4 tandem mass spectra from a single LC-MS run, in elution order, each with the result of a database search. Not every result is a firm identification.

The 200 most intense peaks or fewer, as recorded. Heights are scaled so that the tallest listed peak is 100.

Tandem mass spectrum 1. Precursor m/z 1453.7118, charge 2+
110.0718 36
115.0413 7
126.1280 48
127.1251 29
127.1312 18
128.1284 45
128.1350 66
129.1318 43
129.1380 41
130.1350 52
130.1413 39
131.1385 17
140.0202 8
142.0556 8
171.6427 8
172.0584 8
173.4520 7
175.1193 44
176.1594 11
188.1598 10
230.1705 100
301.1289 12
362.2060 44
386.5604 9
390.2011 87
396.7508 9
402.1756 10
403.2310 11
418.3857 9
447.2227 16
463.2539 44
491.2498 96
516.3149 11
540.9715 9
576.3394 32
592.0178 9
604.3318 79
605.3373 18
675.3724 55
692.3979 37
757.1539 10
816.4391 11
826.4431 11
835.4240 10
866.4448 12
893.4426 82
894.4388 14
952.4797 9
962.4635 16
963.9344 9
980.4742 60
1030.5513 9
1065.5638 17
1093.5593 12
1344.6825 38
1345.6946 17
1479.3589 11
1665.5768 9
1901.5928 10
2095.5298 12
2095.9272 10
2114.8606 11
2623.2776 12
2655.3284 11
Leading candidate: (tmt)-C(cam)TLAW(diox)SLPQEDGGAEITHYIVER
Est. probability: 0.90
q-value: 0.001
What each peak is: Imm-H = 110.0718, reporter = 126.1280, reporter = 127.1251, reporter = 127.1312, reporter = 128.1284, reporter = 128.1350, reporter = 129.1318, reporter = 129.1380, reporter = 130.1350, reporter = 130.1413, reporter = 131.1385, y1 = 175.1193, whole tag = 230.1705, internal HY = 301.1289, a1 = 362.2060, b1 = 390.2011, internal THY = 402.1756, y3 = 403.2310, a2 = 463.2539, b2 = 491.2498, y4 = 516.3149, a3 = 576.3394, b3 = 604.3318, b3 isotope = 605.3373, b4 = 675.3724, y6 = 816.4391, b5 = 893.4426, b5 isotope = 894.4388, a6 = 952.4797, b6-H2O = 962.4635, b6 = 980.4742, a7 = 1065.5638, b7 = 1093.5593, y12 = 1344.6825, y12 isotope = 1345.6946

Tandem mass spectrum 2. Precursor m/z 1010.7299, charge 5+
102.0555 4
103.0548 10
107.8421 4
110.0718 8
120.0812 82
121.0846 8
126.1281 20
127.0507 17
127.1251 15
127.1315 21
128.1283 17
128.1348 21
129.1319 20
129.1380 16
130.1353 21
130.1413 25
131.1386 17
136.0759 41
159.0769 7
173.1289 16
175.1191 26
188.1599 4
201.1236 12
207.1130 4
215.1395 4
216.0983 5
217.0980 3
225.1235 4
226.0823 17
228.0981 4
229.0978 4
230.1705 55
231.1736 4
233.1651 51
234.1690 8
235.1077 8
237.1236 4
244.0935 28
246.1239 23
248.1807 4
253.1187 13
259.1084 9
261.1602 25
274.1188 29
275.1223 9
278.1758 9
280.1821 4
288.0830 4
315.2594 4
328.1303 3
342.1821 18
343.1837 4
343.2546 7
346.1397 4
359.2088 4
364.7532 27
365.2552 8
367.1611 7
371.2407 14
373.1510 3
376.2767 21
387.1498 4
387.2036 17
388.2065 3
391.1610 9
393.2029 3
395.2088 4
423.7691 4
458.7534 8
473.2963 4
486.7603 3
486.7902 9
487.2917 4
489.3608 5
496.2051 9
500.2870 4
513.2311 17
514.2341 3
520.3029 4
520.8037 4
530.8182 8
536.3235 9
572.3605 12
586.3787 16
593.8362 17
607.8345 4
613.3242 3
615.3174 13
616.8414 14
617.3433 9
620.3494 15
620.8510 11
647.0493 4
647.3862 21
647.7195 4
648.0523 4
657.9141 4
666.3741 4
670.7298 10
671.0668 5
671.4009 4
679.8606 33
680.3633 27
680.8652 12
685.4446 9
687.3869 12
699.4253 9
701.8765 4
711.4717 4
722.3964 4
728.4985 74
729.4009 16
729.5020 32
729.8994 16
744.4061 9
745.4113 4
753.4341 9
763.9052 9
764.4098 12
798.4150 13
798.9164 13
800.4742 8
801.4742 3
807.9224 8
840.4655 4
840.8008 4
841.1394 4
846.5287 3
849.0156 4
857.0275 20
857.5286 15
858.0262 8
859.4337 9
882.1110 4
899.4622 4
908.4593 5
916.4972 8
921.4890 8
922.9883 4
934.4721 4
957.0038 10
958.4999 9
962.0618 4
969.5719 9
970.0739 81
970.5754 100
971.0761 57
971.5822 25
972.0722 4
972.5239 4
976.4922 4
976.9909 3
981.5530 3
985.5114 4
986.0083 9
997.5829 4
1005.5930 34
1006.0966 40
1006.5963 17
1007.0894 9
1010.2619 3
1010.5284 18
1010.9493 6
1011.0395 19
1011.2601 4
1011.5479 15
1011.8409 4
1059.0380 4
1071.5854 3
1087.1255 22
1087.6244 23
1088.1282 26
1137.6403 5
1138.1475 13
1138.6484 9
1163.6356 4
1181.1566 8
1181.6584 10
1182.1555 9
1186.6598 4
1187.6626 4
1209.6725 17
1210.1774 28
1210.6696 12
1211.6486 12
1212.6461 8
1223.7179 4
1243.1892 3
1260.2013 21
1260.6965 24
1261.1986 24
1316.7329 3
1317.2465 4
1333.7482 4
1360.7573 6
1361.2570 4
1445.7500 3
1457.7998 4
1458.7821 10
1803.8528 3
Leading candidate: (tmt)-M(ox)FIIDK(succ)VDGDVC(cam)SLNEFSITGSTYAPEGEVLK(tmt)NDK(tmt)PVR at M+2
Est. probability: 0.40
What each peak is: Imm-E = 102.0555, Imm-F = 120.0812, Imm-F isotope = 121.0846, reporter = 126.1281, reporter = 127.1251, reporter = 127.1315, reporter = 128.1283, reporter = 128.1348, reporter = 129.1319, reporter = 129.1380, reporter = 130.1353, reporter = 130.1413, reporter = 131.1386, Imm-Y = 136.0759, y1 = 175.1191, whole tag = 230.1705, whole tag isotope = 231.1736, internal DGD = 288.0830, y4++ = 364.7532, y4++ isotope = 365.2552, y3 = 371.2407, internal NEF-H2O = 373.1510, internal VDGD = 387.1498, internal NEF = 391.1610, y13+++ = 647.0493, y13+++ isotope = 647.3862, y13+++ 2nd isotope = 647.7195, y13+++ 3rd isotope = 648.0523, y7++ = 657.9141, y14+++ = 670.7298, y14+++ isotope = 671.0668, y14+++ 2nd isotope = 671.4009, y4-NH3 = 711.4717, y4 = 728.4985, y4 isotope = 729.5020, b5-CH4SO = 801.4742, y19+++ = 840.4655, y19+++ isotope = 840.8008, y19+++ 2nd isotope = 841.1394, y11++ = 857.0275, y11++ isotope = 857.5286, y11++ 2nd isotope = 858.0262, y13++ = 970.0739, y13++ isotope = 970.5754, y13++ 2nd isotope = 971.0761, y13++ 3rd isotope = 971.5822, y14++ = 1005.5930, y14++ isotope = 1006.0966, y14++ 2nd isotope = 1006.5963, y14++ 3rd isotope = 1007.0894, y15++ = 1087.1255, y15++ isotope = 1087.6244, y15++ 2nd isotope = 1088.1282, y16++ = 1137.6403, y16++ isotope = 1138.1475, y16++ 2nd isotope = 1138.6484, y17++ = 1181.1566, y17++ isotope = 1181.6584, y17++ 2nd isotope = 1182.1555, y18++ = 1209.6725, y18++ isotope = 1210.1774, y18++ 2nd isotope = 1210.6696, y19++ = 1260.2013, y19++ isotope = 1260.6965, y19++ 2nd isotope = 1261.1986, y20++ = 1316.7329

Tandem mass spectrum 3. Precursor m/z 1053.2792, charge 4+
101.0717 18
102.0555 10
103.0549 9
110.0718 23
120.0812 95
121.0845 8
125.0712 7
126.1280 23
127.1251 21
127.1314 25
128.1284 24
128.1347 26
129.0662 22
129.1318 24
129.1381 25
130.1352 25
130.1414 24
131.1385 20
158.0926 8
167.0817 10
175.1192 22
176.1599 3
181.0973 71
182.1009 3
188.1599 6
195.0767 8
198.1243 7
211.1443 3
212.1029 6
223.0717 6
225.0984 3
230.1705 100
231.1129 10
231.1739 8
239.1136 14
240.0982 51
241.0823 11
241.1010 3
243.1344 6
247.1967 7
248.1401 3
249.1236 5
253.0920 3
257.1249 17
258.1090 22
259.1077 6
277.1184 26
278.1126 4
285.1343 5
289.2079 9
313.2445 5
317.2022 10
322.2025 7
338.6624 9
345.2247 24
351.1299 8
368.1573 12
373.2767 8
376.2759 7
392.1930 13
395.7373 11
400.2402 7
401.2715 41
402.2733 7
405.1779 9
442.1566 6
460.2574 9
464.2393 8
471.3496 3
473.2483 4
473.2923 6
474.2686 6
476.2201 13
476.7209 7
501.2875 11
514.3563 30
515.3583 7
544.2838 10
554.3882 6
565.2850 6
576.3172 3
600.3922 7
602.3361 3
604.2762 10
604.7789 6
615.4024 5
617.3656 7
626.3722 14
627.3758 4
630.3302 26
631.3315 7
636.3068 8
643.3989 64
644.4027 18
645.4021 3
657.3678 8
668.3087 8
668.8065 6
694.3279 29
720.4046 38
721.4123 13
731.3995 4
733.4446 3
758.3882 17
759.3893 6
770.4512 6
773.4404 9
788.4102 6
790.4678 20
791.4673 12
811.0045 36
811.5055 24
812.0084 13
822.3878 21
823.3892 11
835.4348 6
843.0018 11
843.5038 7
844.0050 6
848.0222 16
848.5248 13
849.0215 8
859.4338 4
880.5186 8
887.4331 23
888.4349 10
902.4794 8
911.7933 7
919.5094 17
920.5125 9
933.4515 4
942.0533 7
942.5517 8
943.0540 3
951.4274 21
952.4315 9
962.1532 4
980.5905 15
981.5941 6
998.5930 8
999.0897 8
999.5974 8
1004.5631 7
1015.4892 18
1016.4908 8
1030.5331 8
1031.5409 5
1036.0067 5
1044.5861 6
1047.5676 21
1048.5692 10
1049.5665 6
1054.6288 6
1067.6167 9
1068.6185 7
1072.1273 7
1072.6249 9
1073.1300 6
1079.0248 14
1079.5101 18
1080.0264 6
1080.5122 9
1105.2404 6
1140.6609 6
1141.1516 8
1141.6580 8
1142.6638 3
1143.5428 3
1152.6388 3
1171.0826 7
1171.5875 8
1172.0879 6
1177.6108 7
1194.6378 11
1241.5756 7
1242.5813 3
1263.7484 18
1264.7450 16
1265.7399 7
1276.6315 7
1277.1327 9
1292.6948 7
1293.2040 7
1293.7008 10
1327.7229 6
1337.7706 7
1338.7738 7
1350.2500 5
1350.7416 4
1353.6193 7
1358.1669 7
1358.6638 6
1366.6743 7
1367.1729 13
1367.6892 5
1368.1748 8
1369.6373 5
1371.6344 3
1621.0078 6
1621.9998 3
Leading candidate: (tmt)-K(succ)IEFEQFLPMM(ox)QAISNNK(tmt)DQGGYEDFVEGLR at M+2
Est. probability: 0.20
Alternatives: (tmt)-K(succ)IEFEQFLPM(ox)MQAISNNK(tmt)DQGGYEDFVEGLR at M+2, probability 0.20
What each peak is (top candidate): Imm-Q = 101.0717, Imm-E = 102.0555, Imm-F = 120.0812, Imm-F isotope = 121.0845, reporter = 126.1280, reporter = 127.1251, reporter = 127.1314, reporter = 128.1284, reporter = 128.1347, reporter = 129.1318, reporter = 129.1381, reporter = 130.1352, reporter = 130.1414, reporter = 131.1385, y1-NH3 = 158.0926, y1 = 175.1192, whole tag = 230.1705, whole tag isotope = 231.1739, y3 = 345.2247, y4 = 474.2686, b6-NH3++ = 544.2838, y6 = 720.4046, y6 isotope = 721.4123, b9++ = 731.3995, b10-NH3++ = 788.4102, y7 = 835.4348, y17++ = 1079.0248, y19++ = 1171.0826, y19++ isotope = 1171.5875, y19++ 2nd isotope = 1172.0879, y11 = 1241.5756, y11 isotope = 1242.5813, y12 = 1369.6373

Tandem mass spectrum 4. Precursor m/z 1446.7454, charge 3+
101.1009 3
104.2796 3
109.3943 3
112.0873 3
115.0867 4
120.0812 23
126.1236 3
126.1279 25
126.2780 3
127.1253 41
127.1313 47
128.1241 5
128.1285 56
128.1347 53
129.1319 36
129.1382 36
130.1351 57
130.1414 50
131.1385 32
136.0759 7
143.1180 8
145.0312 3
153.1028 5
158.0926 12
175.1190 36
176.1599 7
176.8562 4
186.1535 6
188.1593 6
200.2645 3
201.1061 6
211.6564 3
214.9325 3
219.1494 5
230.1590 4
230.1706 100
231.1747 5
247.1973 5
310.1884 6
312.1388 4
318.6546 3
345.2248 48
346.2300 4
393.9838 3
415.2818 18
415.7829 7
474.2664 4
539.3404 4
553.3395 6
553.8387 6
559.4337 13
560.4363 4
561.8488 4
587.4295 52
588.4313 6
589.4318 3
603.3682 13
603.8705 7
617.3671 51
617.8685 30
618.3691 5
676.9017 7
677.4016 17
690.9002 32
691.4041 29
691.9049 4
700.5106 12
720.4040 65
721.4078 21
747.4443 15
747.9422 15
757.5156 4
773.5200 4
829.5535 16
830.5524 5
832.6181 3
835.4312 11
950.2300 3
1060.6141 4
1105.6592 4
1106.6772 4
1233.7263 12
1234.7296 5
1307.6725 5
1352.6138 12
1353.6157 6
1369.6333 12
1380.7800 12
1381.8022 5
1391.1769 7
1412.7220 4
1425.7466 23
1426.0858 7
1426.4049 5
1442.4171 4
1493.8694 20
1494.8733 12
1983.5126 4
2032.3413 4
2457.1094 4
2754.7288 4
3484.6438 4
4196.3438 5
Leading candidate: (tmt)-K(tmt)IEFEQFLPM(ox)MQAISNNK(tmt)DQGGYEDFVEGLR at M+1
Est. probability: 0.35
Alternatives: (tmt)-K(tmt)IEFEQFLPMM(ox)QAISNNK(tmt)DQGGYEDFVEGLR at M+1, probability 0.25; (tmt)-K(tmt)IEFEQFLPM(ox)MQAISN(deam)NK(tmt)DQGGYEDFVEGLR, probability 0.10; (tmt)-K(tmt)IEFEQFLPM(ox)MQAISNN(deam)K(tmt)DQGGYEDFVEGLR, probability 0.10
What each peak is (top candidate): Imm-R-NH3 = 112.0873, Imm-F = 120.0812, reporter = 126.1236, reporter = 126.1279, reporter = 127.1253, reporter = 127.1313, reporter = 128.1241, reporter = 128.1285, reporter = 128.1347, reporter = 129.1319, reporter = 129.1382, reporter = 130.1351, reporter = 130.1414, reporter = 131.1385, Imm-Y = 136.0759, y1-NH3 = 158.0926, y1 = 175.1190, whole tag = 230.1706, whole tag isotope = 231.1747, y3 = 345.2248, y3 isotope = 346.2300, b3++ = 415.2818, b3++ isotope = 415.7829, y4 = 474.2664, b5++ = 553.3395, b5++ isotope = 553.8387, a1 = 559.4337, a1 isotope = 560.4363, b1 = 587.4295, b1 isotope = 588.4313, b1 2nd isotope = 589.4318, b6++ = 617.3671, b6++ isotope = 617.8685, b6++ 2nd isotope = 618.3691, b7++ = 690.9002, b7++ isotope = 691.4041, b7++ 2nd isotope = 691.9049, b2 = 700.5106, y6 = 720.4040, y6 isotope = 721.4078, b8++ = 747.4443, b8++ isotope = 747.9422, b3 = 829.5535, b3 isotope = 830.5524, y7 = 835.4312, b5 = 1105.6592, b6 = 1233.7263, b6 isotope = 1234.7296, y12-NH3 = 1352.6138, y12-NH3 isotope = 1353.6157, y12 = 1369.6333, b7 = 1380.7800, b8 = 1493.8694, b8 isotope = 1494.8733

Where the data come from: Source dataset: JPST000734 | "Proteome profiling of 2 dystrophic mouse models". The sample under study is from Mus musculus. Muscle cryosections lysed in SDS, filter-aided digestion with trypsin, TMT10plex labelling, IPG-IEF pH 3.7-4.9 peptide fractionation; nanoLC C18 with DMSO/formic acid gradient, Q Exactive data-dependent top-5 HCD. The sample: strain: C57BL/6 background; material: tibialis anterior muscle; health: mixed: healthy and Duchenne muscular dystrophy models; time: 80 weeks of age; multiplexed genotypes: wild type, mdx, mdx52 (3 mice each); fraction: IEF fraction 44. The digest was prepared with trypsin. Acquisition: HCD on Q Exactive.